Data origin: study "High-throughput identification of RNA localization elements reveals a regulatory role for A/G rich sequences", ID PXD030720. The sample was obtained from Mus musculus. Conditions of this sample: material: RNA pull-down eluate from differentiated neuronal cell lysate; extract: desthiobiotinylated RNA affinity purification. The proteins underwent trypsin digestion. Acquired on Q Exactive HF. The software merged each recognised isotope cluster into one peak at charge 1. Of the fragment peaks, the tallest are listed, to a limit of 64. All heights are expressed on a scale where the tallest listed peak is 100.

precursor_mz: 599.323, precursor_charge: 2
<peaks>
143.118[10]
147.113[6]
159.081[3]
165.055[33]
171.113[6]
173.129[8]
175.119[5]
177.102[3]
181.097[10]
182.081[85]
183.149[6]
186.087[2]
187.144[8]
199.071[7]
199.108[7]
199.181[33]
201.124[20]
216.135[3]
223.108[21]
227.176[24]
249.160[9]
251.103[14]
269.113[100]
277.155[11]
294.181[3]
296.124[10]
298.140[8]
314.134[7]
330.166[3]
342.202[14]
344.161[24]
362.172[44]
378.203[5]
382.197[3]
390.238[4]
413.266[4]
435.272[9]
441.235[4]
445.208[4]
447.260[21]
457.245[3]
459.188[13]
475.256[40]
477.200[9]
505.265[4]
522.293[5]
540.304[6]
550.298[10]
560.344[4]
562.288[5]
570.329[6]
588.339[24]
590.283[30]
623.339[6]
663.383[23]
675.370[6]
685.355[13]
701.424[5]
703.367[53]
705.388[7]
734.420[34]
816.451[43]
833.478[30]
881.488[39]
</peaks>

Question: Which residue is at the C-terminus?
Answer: Residue: tyrosine (Y).

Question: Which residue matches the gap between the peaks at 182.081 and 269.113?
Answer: The gap amounts to 87.032; the matching residue is serine (S) at residue mass 87.032.

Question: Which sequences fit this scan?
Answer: ILDPTYILSY 0.99

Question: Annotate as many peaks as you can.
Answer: 182.08 -> y1; 269.11 -> y2; 382.20 -> y3; 227.18 -> b2; 342.20 -> b3; 540.30 -> b5; 703.37 -> b6; 816.45 -> b7; 251.10 -> y2-H2O; 522.29 -> b5-H2O; 685.36 -> b6-H2O; 199.18 -> a2; 675.37 -> a6; 296.12 -> int(DPT-H2O); 314.13 -> int(DPT); 344.16 -> int(PTY-H2O); 362.17 -> int(PTY); 378.20 -> int(TYI); 390.24 -> int(YIL); 475.26 -> int(PTYI); 477.20 -> int(DPTY); 588.34 -> int(PTYIL)

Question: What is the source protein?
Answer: Antiviral innate immune response receptor RIG-I (Rigi, Q6Q899), residues 19 to 28.

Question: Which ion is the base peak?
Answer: The peak at m/z 269.113 is y2: the last 2 residues (SY), charge 1+.